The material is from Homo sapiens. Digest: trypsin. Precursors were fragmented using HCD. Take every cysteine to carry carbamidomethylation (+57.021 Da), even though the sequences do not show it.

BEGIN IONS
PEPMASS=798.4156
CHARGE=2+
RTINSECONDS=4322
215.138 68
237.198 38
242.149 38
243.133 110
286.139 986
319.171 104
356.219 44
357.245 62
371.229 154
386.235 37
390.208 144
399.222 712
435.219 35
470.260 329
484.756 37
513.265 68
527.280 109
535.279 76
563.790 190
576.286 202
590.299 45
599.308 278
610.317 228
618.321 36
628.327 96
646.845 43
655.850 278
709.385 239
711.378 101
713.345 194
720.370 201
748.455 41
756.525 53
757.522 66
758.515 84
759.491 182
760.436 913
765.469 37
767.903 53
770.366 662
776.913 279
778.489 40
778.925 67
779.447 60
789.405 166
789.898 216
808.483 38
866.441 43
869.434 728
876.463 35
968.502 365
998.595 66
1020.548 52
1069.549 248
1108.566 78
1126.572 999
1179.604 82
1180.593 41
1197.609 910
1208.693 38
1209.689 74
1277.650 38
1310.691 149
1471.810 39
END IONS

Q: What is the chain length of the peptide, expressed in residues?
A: 15 residues.

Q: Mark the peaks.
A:
215.138 → int. EI-CO
242.149 → int. IAG
243.133 → int. EI
286.139 → b2+
319.171 → y3+
371.229 → a3+
390.208 → y4+
399.222 → b3+
435.219 → y8++
470.260 → b4+
484.756 → y9++
527.280 → b5+
535.279 → y10++
563.790 → y11++
576.286 → y5+
590.299 → y12-H2O++
599.308 → y12++
610.317 → b6-H2O+
628.327 → b6+
646.845 → y13-H2O++
655.850 → y13++
709.385 → b7-H2O+
713.345 → y6+
720.370 → y14++
770.366 → y7+
789.405 → parent-H2O++
789.898 → parent-NH3++
869.434 → y8+
968.502 → y9+
1020.548 → b10+
1069.549 → y10+
1108.566 → y11-H2O+
1126.572 → y11+
1179.604 → y12-H2O+
1197.609 → y12+
1277.650 → b12+
1310.691 → y13+

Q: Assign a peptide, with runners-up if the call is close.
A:
* (carb)-LEIAGTVVGHWAGSR, probability 99%